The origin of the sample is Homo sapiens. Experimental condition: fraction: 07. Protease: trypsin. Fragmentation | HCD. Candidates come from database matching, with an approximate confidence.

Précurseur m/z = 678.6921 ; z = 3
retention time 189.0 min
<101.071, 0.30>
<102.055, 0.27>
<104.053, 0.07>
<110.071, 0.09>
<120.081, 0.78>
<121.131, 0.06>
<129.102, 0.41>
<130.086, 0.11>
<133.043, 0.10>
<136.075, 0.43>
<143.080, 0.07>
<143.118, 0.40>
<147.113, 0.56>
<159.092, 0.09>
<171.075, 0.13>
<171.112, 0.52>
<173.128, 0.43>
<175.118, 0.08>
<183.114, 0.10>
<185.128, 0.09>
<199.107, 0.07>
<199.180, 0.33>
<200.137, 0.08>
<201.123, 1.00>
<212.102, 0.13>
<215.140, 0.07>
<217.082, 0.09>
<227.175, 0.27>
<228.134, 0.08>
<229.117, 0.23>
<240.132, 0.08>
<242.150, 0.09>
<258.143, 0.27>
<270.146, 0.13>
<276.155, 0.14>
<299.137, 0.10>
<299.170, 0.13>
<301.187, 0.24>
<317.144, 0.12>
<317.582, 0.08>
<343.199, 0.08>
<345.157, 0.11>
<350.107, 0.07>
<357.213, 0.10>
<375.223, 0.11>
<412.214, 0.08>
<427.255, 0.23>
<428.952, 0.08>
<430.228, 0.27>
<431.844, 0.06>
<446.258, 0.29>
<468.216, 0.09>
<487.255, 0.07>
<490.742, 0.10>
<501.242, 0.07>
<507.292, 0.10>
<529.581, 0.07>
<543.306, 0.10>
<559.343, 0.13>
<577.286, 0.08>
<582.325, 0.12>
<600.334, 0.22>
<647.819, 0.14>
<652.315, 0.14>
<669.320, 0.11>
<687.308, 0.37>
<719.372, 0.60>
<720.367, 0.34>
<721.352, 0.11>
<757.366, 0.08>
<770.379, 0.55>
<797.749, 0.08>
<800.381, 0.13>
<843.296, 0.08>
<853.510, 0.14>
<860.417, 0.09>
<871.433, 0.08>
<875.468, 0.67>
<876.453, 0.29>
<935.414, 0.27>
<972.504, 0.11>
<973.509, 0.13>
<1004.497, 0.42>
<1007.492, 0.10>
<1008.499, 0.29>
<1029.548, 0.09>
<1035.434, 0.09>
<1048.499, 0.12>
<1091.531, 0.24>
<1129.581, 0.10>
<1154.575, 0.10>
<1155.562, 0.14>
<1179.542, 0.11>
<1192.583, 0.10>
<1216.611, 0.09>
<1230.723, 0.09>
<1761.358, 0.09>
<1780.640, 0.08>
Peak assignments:
| m/z | ion |
|---|---|
| 147.113 | y(1) |
| 276.155 | y(2) |
| 375.223 | y(3) |
| 446.258 | y(4) |
| 559.343 | y(5) |
| 719.372 | y(6) |
| 875.468 | y(8) |
| 1004.497 | y(9) |
| 1091.531 | y(10) |
| 1192.583 | y(11) |
| 171.112 | b(2) |
| 258.143 | b(3) |
| 430.228 | b(5) |
| 543.306 | b(6) |
| 600.334 | b(7) |
| 1029.548 | b(11) |
| 129.102 | y(1)-H2O |
| 130.086 | y(1)-NH3 |
| 357.213 | y(3)-H2O |
| 652.315 | y(12)-NH3^2+ |
| 240.132 | b(3)-H2O |
| 412.214 | b(5)-H2O |
| 582.325 | b(7)-H2O |
| 143.118 | a(2) |
| 242.150 | internal AIG |
| 299.170 | internal GIQ |
| 317.144 | internal QTS |
| 343.199 | internal IQT |
| 345.157 | internal C[+57.0215]LA |
| 101.071 | immonium Q |
| 102.055 | immonium E |
| 133.043 | immonium C(cam) |
Peptide candidates:
#1 LGSTAIGIQTSEGVC[+57.0215]LAVEK picked at isotope +1	0.90
Elemental formula: C86H149N23O31S | Theoretical neutral mass: 2032.0511 Da | Share of listed intensity explained: 41% | Cleavages seen: 15 of 19 | Source protein: Proteasome subunit alpha type-5 (PSMA5, P28066) | Protein positions: 33-52 | Protein's organism: Homo sapiens | Neutral mass: 2033.054 Da (M+1 peak) | Order taken from the database: L1-G2, T4-A5, I8-Q9, G13-V14